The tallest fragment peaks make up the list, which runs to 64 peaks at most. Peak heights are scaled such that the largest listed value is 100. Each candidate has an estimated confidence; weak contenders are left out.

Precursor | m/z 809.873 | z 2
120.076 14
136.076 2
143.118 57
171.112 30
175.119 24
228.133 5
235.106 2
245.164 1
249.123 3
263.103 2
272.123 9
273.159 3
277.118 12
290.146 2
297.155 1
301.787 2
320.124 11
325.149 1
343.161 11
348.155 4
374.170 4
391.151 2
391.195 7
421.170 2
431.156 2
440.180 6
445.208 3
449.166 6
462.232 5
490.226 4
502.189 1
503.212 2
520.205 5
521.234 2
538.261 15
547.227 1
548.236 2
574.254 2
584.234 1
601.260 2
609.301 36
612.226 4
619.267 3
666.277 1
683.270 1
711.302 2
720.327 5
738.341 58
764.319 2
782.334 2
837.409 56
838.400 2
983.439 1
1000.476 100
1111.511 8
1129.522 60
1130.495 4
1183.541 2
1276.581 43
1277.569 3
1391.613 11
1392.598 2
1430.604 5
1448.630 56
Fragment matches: y_8 at 1000.476, y_9 at 1129.522, y_6 at 738.341, a_2 at 143.118, y_12 at 1448.630, y_7 at 837.409, y_10 at 1276.581, y_5 at 609.301, b_2 at 171.112, y_1 at 175.119, y_4 at 538.261, internal-FE at 277.118, b_4 at 343.161, internal-GDF at 320.124, y_11 at 1391.613, internal-VGD at 272.123, y_9-H2O at 1111.511, y_3 at 391.195, internal-FEY at 440.180, internal-GDFE at 449.166, y_6-H2O at 720.327, y_12-H2O at 1430.604, a_5 at 462.232, b_3 at 228.133, b_5 at 490.226, y_3-NH3 at 374.170, internal-EAF at 348.155, internal-FT at 249.123, b_6 at 619.267, internal-DF-CO at 235.106, immonium Y at 136.076, b_7-H2O at 764.319, b_7 at 782.334, internal-DF at 263.103, b_6-H2O at 601.260, y_4-NH3 at 521.234, y_2 at 290.146, y_8-NH3 at 983.439, b_4-H2O at 325.149
Potential peptides: {"AVGDFEYVEAFTDR": 0.99}
PTMs: none; Calculated monoisotopic mass: 1617.7311 Da; Explained intensity: 91%; Cleavages seen: 12 of 13; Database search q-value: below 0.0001; Organism: Sordaria macrospora; Measured neutral mass: 1617.731 Da; Cleavage: one end was not made by the enzyme; Order not fixed by the main ion series: A1-V2

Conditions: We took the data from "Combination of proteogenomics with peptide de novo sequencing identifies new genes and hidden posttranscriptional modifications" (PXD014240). The sample analysed here came from Sordaria macrospora. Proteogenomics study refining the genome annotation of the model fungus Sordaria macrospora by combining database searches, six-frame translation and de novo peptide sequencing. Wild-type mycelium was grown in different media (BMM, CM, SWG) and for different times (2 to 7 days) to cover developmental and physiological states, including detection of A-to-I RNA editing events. Conditions of this sample: strain: R19027 (wild type); genotype: wild type; genome: PRJNA391581; material: mycelium; time: 7 days; medium: BMM liquid medium; method: trypsin digestion, pH 8. Proteolysis was carried out with trypsin.